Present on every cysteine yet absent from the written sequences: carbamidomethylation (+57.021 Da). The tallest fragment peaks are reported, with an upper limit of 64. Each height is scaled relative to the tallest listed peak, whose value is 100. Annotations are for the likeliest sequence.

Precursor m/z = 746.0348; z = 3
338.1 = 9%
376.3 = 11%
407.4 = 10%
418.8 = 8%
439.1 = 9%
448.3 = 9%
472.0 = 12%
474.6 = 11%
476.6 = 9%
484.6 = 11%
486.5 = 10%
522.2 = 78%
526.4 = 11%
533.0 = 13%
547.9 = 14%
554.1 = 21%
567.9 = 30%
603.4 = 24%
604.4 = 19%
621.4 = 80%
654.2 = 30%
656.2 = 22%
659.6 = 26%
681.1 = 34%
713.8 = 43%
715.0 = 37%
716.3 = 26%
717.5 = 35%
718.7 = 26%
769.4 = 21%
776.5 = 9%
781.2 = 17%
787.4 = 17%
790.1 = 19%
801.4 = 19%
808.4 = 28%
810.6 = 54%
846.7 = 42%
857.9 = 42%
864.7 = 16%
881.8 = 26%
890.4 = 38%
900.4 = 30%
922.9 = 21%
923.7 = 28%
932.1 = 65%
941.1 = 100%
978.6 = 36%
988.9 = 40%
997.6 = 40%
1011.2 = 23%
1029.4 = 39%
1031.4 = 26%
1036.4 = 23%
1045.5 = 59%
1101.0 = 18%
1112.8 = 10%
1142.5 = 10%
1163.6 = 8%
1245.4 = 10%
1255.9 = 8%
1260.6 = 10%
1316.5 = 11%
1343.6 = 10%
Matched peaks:
y3: 407.4
y4: 522.2
y5: 621.4
y8: 978.6
y9++: 554.1
y13++: 790.1
y14++: 846.7
y15++: 890.4
y16++: 941.1
y17++: 997.6
b7: 787.4
b8: 900.4
b9: 1029.4
b14++: 808.4
b15++: 857.9
b17++: 988.9
b18++: 1045.5
y5-H2O: 603.4
b3-H2O: 338.1
b7-H2O: 769.4
b18-H2O++: 1036.4
y6-H2O or y12-H2O++: 716.3
Best candidate: EIITSNEIETQDELVDM[+15.9949]LK
Conf.: 0.99
PTMs: oxidation on M17
Bond coverage: 15 of 18
Organism: Bacillus subtilis
Observed mass: 2235.083 Da
Order not fixed by the main ion series: E1-I2, D12-L14

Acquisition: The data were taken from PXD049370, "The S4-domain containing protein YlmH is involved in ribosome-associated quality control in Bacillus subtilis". The sample originates from Bacillus subtilis subsp. subtilis str. 168. Experimental condition: strain: 168; material: cells; medium: LB; extract: anti-FLAG affinity pull-down, in-gel tryptic digest. Protein cleavage by trypsin. Run on Q Exactive Plus. The fragment scans are low resolution (about ±0.5 m/z).